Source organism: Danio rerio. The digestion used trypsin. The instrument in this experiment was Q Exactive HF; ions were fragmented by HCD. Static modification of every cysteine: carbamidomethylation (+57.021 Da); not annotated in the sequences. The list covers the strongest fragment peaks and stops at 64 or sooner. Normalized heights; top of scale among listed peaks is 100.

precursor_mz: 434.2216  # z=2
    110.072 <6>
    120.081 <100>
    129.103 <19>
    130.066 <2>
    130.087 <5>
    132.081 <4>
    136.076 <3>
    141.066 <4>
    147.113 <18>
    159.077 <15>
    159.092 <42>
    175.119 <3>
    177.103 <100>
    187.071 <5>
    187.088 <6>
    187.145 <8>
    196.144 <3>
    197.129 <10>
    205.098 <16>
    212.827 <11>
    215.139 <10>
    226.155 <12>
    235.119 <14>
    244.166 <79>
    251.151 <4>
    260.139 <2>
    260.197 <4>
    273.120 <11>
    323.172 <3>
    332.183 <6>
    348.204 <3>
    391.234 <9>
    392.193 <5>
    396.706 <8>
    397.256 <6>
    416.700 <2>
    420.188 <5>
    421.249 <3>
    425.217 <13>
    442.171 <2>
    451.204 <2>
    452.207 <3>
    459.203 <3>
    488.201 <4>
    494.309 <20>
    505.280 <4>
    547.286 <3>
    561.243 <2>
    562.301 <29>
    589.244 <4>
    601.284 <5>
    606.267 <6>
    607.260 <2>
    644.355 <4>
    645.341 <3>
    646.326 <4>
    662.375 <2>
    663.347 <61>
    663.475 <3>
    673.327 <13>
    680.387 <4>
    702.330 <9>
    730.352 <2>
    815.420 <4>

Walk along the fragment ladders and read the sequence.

Converting the precursor at m/z 434.2216 (2+) to neutral mass gives 866.429 Da.

y ladder as read from the C-terminus, with water plus a proton (19.018) as the base:
y1 147.113: +128.095 = K
y2 244.166: +97.053 = P
y3 391.234: +147.068 = F
y4 505.280: +114.046 = N
y5 562.301: +57.021 = G
y6 663.347: +101.046 = T
From the final y ion to the full peptide (MH+): 204.09 = a mass that would fit F + G

Together the steps give [204.09 Da]TGNFPK, with each open stretch written as its mass.

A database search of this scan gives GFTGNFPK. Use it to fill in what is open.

The gap of 204.09 is GF, calculated 204.090.
Total: 866.429 Da calculated, 866.429 Da from the precursor.

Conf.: 99%
Marked peaks:
- 120.081: immonium F
- 177.103: a_2
- 244.166: y_2
- 663.347: y_6
- 562.301: y_5
- 129.103: y_1-H2O
- 147.113: y_1
- 205.098: b_2
- 159.077: int TG
- 425.217: precursor-H2O++
- 226.155: y_2-H2O
- 273.120: int TGN
- 391.234: y_3
- 396.706: y_7-H2O++
- 606.267: b_6-H2O
- 187.088: b_2-H2O
- 130.087: y_1-NH3
- 420.188: int FTGN
- 505.280: y_4
- 646.326: y_6-NH3
- 141.066: int TG-H2O
- 459.203: b_5-H2O
- 645.341: y_6-H2O
- 323.172: y_6-H2O++